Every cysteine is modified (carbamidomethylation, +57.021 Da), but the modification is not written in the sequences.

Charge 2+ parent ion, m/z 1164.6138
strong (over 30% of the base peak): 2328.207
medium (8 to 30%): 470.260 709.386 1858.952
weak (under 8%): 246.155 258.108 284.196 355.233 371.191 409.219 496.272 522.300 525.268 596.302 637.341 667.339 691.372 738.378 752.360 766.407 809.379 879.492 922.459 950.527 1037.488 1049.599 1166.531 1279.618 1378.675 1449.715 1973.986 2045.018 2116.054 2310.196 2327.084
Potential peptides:
  VLAADPAAGLAVLEDLGDDLYAR (very strong, 99%)
Mods: none
Elemental formula: C103H166N26O35
Mass error: +5.2 ppm
Intensity explained: 92%
Bond coverage: 17 of 22
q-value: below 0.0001
Neutral mass: 2327.213 Da
Ion assignments: 246.16 [y2], 409.22 [y3], 522.30 [y4], 752.36 [y6], 809.38 [y7], 922.46 [y8], 1037.49 [y9], 1166.53 [y10], 1279.62 [y11], 1378.68 [y12], 1449.72 [y13], 1858.95 [y18], 1973.99 [y19], 2045.02 [y20], 2116.05 [y21], 284.20 [b3], 355.23 [b4], 470.26 [b5], 709.39 [b8], 766.41 [b9], 879.49 [b10], 950.53 [b11], 1049.60 [b12], 691.37 [b8-H2O], 2328.21 [precursor], 258.11 [int AAD], 371.19 [int LAAD]

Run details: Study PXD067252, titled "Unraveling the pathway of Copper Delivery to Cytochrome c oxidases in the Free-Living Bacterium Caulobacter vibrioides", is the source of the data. The sample comes from Caulobacter vibrioides NA1000. Cleaved with trypsin. The mass spectrometer used for acquisition was timsTOF Pro.